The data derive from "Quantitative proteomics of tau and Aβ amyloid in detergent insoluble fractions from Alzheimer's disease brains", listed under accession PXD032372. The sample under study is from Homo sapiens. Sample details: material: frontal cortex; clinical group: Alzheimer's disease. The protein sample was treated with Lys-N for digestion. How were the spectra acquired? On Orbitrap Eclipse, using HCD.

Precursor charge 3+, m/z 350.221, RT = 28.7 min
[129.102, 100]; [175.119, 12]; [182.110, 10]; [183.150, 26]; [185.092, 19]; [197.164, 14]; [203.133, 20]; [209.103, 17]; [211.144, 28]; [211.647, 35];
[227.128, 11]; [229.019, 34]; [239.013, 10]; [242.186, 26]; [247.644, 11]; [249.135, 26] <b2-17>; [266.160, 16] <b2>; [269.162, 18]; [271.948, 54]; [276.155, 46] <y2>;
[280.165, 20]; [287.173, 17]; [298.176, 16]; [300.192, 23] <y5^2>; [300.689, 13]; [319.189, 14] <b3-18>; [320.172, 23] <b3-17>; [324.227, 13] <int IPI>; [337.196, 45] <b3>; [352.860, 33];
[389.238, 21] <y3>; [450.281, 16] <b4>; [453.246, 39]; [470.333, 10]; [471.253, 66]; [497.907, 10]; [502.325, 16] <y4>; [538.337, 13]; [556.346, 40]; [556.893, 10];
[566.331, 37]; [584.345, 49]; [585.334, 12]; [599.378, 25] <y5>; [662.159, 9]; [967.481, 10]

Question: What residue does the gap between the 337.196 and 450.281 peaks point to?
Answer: A residue mass of 113.084, that of leucine or isoleucine (L/I), matches the observed gap of 113.085.

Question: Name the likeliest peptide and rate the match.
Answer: KHAIPIIKE
Confidence: near certain, 99%
Alternatives: none in contention

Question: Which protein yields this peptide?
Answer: ATP-dependent RNA helicase DDX3X (DDX3X, O00571), residues 208 to 216.

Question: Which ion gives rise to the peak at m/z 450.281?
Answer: m/z 450.281 corresponds to b4, i.e. the first 4 residues (KHAI), charge 1+.

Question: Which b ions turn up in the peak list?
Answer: b2, b3 and b4.

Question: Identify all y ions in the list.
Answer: y2, y3, y4 and y5.